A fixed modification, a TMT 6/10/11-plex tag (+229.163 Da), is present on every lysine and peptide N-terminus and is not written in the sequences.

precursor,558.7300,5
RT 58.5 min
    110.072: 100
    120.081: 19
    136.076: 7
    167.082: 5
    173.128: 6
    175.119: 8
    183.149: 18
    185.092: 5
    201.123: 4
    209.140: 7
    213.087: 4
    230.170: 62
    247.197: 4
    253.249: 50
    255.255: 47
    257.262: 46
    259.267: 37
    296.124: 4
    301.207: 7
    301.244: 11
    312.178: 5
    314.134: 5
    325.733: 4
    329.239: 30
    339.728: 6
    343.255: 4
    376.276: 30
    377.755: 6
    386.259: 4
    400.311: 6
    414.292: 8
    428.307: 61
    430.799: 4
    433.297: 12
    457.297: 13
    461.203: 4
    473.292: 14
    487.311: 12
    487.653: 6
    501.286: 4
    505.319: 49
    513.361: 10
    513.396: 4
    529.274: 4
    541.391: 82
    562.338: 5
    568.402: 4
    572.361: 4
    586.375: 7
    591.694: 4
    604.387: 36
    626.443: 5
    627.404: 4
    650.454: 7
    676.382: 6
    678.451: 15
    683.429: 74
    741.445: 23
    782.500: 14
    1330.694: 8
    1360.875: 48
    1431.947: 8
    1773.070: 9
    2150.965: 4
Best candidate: VVLHPIKDVPSEFEHVEK (almost certain)
PTMs: only the fixed ones | Calculated monoisotopic mass: 2788.6096 Da | Mass error: +1.4 ppm | Backbone bonds with an ion: 11 of 17 | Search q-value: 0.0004 | Observed mass: 2788.614 Da | Order not shown by the fragments: P5-D8, P10-E12, F13-E14
Peak annotations:
    110.072: 100 [Imm-H]
    120.081: 19 [Imm-F]
    136.076: 7 [unassigned]
    167.082: 5 [internal-PS-H2O]
    173.128: 6 [unassigned]
    175.119: 8 [unassigned]
    183.149: 18 [unassigned]
    185.092: 5 [internal-PS]
    201.123: 4 [unassigned]
    209.140: 7 [unassigned]
    213.087: 4 [unassigned]
    230.170: 62 [intact tag]
    247.197: 4 [unassigned]
    253.249: 50 [unassigned]
    255.255: 47 [unassigned]
    257.262: 46 [unassigned]
    259.267: 37 [unassigned]
    296.124: 4 [internal-PSE-H2O]
    301.207: 7 [unassigned]
    301.244: 11 [a1]
    312.178: 5 [unassigned]
    314.134: 5 [internal-PSE]
    325.733: 4 [unassigned]
    329.239: 30 [b1]
    339.728: 6 [b4++]
    343.255: 4 [unassigned]
    376.276: 30 [y1]
    377.755: 6 [unassigned]
    386.259: 4 [unassigned]
    400.311: 6 [a2]
    414.292: 8 [unassigned]
    428.307: 61 [b2]
    430.799: 4 [unassigned]
    433.297: 12 [unassigned]
    457.297: 13 [unassigned]
    461.203: 4 [internal-PSEF]
    473.292: 14 [internal-KD]
    487.311: 12 [y2-H2O]
    487.653: 6 [unassigned]
    501.286: 4 [unassigned]
    505.319: 49 [y2]
    513.361: 10 [unassigned]
    513.396: 4 [a3]
    529.274: 4 [unassigned]
    541.391: 82 [b3]
    562.338: 5 [unassigned]
    568.402: 4 [internal-PIK]
    572.361: 4 [internal-KDV]
    586.375: 7 [y3-H2O]
    591.694: 4 [b12+++]
    604.387: 36 [y3]
    626.443: 5 [unassigned]
    627.404: 4 [unassigned]
    650.454: 7 [a4]
    676.382: 6 [unassigned]
    678.451: 15 [b4]
    683.429: 74 [internal-PIKD]
    741.445: 23 [y4]
    782.500: 14 [internal-PIKDV]
    1330.694: 8 [y9]
    1360.875: 48 [b8]
    1431.947: 8 [unassigned]
    1773.070: 9 [b12]
    2150.965: 4 [unassigned]

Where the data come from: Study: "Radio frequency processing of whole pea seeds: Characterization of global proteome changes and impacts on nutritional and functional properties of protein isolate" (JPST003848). Sample source (organism): Lathyrus oleraceus subsp. oleraceus. Experimental condition: material: seed protein isolate. Digestion of the proteins employed trypsin. The measurements were made on Q Exactive.